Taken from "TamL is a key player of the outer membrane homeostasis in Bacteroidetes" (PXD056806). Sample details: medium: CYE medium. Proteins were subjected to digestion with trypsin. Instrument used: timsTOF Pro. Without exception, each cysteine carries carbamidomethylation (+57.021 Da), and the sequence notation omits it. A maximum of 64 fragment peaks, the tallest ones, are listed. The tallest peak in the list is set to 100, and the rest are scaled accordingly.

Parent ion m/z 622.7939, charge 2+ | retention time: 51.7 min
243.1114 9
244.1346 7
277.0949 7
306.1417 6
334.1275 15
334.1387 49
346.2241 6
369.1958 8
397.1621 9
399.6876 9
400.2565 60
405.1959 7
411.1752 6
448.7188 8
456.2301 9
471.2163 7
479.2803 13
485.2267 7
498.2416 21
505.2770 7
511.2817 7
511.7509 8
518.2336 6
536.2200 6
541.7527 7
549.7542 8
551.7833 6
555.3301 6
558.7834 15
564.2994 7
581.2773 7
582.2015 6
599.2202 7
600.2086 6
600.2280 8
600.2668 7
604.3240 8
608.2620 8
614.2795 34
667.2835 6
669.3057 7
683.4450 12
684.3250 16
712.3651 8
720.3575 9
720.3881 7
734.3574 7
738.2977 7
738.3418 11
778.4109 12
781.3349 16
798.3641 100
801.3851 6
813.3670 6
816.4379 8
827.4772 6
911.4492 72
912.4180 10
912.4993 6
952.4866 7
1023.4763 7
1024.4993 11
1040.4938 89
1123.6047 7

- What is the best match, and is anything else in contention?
  GFELNWEGHR
Reliability: secure

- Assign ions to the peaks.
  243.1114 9 none
244.1346 7 none
277.0949 7 none
306.1417 6 a_3
334.1275 15 none
334.1387 49 b_3
346.2241 6 none
369.1958 8 y_3
397.1621 9 none
399.6876 9 y_6^2
400.2565 60 none
405.1959 7 none
411.1752 6 none
448.7188 8 none
456.2301 9 y_7^2
471.2163 7 none
479.2803 13 none
485.2267 7 none
498.2416 21 y_4
505.2770 7 none
511.2817 7 none
511.7509 8 y_8-H2O^2
518.2336 6 none
536.2200 6 none
541.7527 7 none
549.7542 8 none
551.7833 6 none
555.3301 6 none
558.7834 15 none
564.2994 7 none
581.2773 7 none
582.2015 6 none
599.2202 7 none
600.2086 6 none
600.2280 8 none
600.2668 7 none
604.3240 8 none
608.2620 8 none
614.2795 34 precursor-NH3^2
667.2835 6 y_5-NH3
669.3057 7 none
683.4450 12 none
684.3250 16 y_5
712.3651 8 none
720.3575 9 none
720.3881 7 none
734.3574 7 none
738.2977 7 none
738.3418 11 none
778.4109 12 none
781.3349 16 y_6-NH3
798.3641 100 y_6
801.3851 6 none
813.3670 6 none
816.4379 8 none
827.4772 6 none
911.4492 72 y_7
912.4180 10 none
912.4993 6 none
952.4866 7 none
1023.4763 7 y_8-NH3
1024.4993 11 none
1040.4938 89 y_8
1123.6047 7 none

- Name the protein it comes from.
  Starch-binding associating with outer membrane (SAMN05444388_101739, A0A1M5H851), residues 447 to 456 (not unique: other genes encoding it, 1).